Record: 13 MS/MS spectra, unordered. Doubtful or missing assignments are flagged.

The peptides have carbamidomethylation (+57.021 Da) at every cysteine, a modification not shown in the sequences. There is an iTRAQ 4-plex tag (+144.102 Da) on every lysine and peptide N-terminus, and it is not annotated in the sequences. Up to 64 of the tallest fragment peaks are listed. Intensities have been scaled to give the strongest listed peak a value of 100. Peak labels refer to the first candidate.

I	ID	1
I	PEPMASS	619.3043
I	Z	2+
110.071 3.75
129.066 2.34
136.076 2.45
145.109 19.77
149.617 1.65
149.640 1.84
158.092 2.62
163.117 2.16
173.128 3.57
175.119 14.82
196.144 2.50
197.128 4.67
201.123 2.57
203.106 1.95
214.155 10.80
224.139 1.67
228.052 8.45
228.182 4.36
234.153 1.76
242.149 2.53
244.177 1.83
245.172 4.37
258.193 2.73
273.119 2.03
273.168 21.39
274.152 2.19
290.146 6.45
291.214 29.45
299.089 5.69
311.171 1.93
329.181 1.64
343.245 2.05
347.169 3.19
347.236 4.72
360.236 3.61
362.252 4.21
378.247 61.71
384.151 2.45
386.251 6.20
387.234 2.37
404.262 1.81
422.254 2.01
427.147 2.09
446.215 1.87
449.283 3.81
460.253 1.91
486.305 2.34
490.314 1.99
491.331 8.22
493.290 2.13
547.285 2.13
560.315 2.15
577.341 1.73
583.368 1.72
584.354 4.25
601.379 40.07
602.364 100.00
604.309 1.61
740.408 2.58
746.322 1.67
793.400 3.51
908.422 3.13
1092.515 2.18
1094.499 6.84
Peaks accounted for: no assignments
Sequences that fit: no confident match
Measured neutral mass: 1236.594 Da

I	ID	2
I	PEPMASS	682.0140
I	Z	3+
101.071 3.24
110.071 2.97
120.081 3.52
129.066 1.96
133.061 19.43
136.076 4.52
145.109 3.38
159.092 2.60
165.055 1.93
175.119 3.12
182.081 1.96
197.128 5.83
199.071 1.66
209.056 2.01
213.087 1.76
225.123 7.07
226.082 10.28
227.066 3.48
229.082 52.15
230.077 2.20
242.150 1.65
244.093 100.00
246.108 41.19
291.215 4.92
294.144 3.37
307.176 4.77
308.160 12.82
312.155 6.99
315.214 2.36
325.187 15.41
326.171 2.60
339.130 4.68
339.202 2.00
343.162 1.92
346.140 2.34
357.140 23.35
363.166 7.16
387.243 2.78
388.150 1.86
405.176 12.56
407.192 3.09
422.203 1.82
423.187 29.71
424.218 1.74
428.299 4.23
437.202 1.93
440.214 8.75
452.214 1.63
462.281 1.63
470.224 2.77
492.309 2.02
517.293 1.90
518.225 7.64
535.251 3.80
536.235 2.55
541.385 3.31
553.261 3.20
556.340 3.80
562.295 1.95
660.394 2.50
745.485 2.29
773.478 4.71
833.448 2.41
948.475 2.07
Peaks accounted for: no assignments
Sequences that fit: unidentified
Measured neutral mass: 2043.020 Da

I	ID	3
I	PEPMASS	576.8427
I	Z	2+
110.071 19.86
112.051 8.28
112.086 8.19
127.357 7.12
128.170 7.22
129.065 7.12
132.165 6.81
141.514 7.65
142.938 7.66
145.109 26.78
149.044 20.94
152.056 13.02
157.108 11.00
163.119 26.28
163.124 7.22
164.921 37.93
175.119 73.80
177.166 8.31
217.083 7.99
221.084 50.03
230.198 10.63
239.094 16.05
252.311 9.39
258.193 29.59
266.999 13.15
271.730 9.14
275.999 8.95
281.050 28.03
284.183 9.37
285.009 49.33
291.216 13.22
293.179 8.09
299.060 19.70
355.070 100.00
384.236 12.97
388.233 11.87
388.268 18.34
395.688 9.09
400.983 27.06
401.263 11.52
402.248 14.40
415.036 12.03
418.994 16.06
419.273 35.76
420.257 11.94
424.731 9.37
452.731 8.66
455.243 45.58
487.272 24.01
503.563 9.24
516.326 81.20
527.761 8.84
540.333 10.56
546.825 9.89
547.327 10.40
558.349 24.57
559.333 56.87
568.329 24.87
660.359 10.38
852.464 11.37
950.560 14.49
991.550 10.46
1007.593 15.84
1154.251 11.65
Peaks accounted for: no assignments
Sequences that fit: not identified
Measured neutral mass: 1151.671 Da

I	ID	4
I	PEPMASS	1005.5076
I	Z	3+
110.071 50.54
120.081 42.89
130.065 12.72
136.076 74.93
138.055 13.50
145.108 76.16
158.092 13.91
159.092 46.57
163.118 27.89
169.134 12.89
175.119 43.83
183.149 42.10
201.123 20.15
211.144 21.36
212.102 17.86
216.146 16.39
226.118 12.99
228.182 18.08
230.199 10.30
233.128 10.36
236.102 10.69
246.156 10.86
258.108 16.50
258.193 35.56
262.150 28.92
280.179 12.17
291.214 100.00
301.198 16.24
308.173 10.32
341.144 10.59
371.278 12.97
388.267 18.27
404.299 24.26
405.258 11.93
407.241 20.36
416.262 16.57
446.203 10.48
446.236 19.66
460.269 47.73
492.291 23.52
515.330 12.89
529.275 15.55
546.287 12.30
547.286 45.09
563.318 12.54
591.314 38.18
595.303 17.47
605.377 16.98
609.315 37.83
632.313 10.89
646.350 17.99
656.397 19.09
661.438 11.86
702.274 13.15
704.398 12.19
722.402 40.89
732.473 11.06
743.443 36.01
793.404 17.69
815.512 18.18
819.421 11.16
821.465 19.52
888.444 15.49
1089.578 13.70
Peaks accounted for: no assignments
Sequences that fit: unidentified
Measured neutral mass: 3013.501 Da

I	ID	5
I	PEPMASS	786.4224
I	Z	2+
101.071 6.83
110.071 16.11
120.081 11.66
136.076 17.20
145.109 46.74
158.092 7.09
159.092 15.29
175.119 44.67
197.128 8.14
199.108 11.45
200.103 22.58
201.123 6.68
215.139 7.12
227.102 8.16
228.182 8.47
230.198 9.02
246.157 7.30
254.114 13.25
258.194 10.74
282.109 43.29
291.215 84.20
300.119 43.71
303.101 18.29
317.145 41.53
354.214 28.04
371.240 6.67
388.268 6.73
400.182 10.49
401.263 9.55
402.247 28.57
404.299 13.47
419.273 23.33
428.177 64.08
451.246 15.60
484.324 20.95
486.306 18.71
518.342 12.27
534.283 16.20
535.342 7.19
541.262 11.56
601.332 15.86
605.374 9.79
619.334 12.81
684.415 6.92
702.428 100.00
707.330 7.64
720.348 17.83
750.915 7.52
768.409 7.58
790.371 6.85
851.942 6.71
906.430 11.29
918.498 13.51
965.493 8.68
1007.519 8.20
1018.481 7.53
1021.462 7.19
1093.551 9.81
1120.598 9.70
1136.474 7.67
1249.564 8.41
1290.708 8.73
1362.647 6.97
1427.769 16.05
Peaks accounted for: no assignments
Sequences that fit: not identified
Measured neutral mass: 1570.830 Da

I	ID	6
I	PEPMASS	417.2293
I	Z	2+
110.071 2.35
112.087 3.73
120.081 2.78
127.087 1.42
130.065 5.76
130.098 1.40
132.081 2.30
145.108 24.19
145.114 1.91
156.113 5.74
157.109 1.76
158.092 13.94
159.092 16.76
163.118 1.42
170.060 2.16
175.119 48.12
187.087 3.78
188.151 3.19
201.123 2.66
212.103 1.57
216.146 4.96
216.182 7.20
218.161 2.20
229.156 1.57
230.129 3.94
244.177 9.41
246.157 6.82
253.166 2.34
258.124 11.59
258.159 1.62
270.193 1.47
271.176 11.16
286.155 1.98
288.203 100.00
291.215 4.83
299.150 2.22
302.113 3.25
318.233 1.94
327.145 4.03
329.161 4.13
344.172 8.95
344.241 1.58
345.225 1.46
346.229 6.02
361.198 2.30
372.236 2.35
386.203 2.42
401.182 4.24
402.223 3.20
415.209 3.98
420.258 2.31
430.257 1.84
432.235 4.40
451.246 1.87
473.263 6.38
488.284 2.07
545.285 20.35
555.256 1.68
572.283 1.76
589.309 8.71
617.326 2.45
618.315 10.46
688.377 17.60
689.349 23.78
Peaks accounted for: no assignments
Sequences that fit: no peptide assigned
Measured neutral mass: 832.444 Da

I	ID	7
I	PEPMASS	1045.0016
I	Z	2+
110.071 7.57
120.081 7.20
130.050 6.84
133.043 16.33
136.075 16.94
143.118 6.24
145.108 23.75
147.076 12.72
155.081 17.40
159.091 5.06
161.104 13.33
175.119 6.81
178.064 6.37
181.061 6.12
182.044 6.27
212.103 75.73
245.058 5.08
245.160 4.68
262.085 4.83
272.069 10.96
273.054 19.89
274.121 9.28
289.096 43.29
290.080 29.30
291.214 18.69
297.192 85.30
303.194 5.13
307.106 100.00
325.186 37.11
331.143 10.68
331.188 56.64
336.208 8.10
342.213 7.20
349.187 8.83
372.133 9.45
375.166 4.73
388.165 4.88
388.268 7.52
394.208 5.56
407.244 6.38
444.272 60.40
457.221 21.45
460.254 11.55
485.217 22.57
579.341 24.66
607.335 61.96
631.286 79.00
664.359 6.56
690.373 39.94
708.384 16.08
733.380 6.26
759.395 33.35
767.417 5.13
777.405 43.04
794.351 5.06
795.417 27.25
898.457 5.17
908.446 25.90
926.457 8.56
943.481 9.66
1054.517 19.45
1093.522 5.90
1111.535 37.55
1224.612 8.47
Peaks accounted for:
120.08 → immonium F
145.11 → cleaved tag
175.12 → y(1)
460.25 → y(4)
733.38 → b(5)
1054.52 → y(10)
Sequences that fit:
* DIQMTQSSSSFSVSLGDR - low
Measured neutral mass: 2087.989 Da

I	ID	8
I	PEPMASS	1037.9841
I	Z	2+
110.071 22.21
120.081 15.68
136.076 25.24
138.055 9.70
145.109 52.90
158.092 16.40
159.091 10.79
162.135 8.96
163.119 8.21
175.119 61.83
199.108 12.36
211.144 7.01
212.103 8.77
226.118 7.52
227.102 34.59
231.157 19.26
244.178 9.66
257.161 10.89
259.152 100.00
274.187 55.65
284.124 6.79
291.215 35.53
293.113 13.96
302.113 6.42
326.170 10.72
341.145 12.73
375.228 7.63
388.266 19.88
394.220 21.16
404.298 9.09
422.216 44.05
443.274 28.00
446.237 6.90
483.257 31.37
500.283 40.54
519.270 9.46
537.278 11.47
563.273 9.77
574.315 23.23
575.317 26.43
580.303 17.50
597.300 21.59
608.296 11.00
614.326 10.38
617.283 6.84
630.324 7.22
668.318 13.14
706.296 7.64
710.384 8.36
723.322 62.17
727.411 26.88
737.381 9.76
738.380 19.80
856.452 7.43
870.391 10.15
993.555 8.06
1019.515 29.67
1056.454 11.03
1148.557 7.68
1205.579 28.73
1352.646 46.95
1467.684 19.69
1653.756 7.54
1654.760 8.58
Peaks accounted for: no assignments
Sequences that fit: no reliable match
Measured neutral mass: 2073.954 Da

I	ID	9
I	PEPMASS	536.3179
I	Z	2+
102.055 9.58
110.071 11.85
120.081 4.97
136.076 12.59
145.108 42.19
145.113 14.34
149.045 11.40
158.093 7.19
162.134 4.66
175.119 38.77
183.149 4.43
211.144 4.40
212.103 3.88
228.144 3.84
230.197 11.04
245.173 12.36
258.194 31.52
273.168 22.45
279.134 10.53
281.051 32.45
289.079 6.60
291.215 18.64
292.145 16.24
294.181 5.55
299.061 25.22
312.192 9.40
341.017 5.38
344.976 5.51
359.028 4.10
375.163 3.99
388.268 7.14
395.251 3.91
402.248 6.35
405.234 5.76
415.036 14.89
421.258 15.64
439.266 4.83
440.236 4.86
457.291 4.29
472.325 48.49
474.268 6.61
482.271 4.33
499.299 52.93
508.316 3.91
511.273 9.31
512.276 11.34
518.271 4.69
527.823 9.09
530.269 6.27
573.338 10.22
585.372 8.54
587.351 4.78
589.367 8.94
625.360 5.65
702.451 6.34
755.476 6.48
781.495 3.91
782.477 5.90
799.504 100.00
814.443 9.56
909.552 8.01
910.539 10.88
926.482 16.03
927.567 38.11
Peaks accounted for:
145.11 → cleaved tag
158.09 → y(1)-17
175.12 → y(1)
230.20 → a(1)
258.19 → b(1)
402.25 → y(3)
482.27 → y(4)-17
499.30 → y(4)
573.34 → b(4)
814.44 → y(7)
Sequences that fit:
* ILSDPNIR - low
Measured neutral mass: 1070.621 Da

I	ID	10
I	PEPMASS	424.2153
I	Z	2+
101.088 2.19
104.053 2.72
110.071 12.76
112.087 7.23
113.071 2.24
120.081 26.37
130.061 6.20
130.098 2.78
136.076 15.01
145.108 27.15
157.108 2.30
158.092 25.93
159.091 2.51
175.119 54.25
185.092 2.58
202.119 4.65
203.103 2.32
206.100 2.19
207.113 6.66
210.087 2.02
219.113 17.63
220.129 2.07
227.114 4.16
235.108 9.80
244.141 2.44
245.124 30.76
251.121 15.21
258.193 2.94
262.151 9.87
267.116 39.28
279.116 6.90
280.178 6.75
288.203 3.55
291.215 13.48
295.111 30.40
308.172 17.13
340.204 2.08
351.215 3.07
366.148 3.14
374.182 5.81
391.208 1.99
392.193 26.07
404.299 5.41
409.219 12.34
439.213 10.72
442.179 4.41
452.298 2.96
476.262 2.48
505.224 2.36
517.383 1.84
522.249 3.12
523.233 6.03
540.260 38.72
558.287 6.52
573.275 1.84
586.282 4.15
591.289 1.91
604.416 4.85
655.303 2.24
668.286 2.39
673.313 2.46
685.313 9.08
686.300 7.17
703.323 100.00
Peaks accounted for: no assignments
Sequences that fit: no reliable match
Measured neutral mass: 846.416 Da

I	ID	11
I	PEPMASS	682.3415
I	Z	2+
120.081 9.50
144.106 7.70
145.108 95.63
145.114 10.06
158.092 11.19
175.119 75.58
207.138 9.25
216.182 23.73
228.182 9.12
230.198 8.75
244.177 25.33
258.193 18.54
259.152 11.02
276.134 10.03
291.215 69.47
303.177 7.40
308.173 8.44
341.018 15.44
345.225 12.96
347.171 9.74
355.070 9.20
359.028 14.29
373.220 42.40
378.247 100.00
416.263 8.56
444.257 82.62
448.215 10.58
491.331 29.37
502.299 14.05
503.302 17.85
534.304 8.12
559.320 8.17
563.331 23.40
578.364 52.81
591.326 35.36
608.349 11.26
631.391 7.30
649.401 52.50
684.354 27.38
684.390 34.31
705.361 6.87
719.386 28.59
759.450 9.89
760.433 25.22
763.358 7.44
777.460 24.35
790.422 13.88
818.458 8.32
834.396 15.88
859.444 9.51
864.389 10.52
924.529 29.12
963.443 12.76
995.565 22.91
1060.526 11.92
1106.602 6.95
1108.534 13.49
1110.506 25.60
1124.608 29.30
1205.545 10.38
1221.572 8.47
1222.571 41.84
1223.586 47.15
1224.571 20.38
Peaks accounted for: no assignments
Sequences that fit: none found
Measured neutral mass: 1362.668 Da

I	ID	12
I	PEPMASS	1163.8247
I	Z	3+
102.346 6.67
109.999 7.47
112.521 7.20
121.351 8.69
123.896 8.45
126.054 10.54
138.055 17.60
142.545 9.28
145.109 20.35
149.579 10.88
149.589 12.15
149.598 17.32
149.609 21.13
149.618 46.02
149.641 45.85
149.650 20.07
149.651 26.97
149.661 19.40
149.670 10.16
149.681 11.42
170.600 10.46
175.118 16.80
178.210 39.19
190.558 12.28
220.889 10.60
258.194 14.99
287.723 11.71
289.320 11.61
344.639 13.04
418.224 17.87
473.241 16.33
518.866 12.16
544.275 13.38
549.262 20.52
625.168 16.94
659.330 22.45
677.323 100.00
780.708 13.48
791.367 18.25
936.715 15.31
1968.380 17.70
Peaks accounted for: no assignments
Sequences that fit: not identified
Measured neutral mass: 3488.452 Da

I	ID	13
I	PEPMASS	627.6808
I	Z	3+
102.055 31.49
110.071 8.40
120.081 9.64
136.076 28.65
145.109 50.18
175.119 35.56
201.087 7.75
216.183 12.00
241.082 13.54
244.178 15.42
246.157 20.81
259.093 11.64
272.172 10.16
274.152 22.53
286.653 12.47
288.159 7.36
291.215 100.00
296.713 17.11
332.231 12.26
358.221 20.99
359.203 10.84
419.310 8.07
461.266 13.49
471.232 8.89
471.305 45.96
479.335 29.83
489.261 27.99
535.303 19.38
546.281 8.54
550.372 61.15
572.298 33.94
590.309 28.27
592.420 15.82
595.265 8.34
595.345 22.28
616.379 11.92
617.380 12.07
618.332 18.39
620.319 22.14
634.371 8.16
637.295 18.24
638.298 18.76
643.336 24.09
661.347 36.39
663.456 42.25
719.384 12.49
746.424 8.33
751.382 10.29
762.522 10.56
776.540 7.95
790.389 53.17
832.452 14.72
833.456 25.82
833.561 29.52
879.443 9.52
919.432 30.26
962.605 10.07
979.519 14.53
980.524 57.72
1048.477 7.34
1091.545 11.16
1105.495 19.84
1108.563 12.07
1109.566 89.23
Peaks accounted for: no assignments
Sequences that fit: no reliable match
Measured neutral mass: 1880.021 Da

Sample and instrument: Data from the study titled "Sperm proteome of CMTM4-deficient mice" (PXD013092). Material from Mus musculus was analysed. Conditions of this sample: material: sperm; itraq mix: Cmtm4 knockout and wild type. Protein cleavage by trypsin. Spectra from Q Exactive.